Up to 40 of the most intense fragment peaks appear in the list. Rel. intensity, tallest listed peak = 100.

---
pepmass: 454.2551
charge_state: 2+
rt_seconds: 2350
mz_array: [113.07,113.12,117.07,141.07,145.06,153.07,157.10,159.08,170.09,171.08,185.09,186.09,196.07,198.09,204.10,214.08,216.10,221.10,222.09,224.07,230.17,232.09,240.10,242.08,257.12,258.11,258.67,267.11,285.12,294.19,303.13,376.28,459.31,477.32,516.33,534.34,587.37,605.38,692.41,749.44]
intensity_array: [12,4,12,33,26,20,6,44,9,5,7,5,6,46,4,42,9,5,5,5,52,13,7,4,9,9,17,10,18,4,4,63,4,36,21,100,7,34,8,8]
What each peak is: 376.28 -> y1; 477.32 -> y2; 534.34 -> y3; 605.38 -> y4; 692.41 -> y5; 749.44 -> y6; 159.08 -> b2; 216.10 -> b3; 303.13 -> b4; 459.31 -> y2-H2O; 516.33 -> y3-H2O; 587.37 -> y4-H2O; 294.19 -> y4-H2O++; 141.07 -> b2-H2O; 198.09 -> b3-H2O; 285.12 -> b4-H2O; 117.07 -> int. SG-CO; 145.06 -> int. SG; 214.08 -> int. SGS-H2O; 232.09 -> int. SGS; 230.17 -> cleaved tag
Candidates:
1. ASGSAGTK(tmt) (almost certain)
Elemental formula: C34[13C]4H67N10[15N]O14
Theoretical neutral mass: 906.4973 Da
Backbone bonds with an ion: 6 of 7
Residues whose order the peaks leave open: A1-S2

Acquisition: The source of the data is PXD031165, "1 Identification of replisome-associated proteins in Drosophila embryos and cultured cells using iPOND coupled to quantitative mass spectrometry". Sample organism: Drosophila melanogaster. Recorded for this sample: material: whole embryos; time: 3-5 h after egg laying (post-MZT); extract: iPOND streptavidin pull-down of EdU-labelled nascent chromatin; multiplexed conditions: EdU pulse and thymidine chase replicates. Digestion was done with trypsin. The experiment used HCD for fragmentation.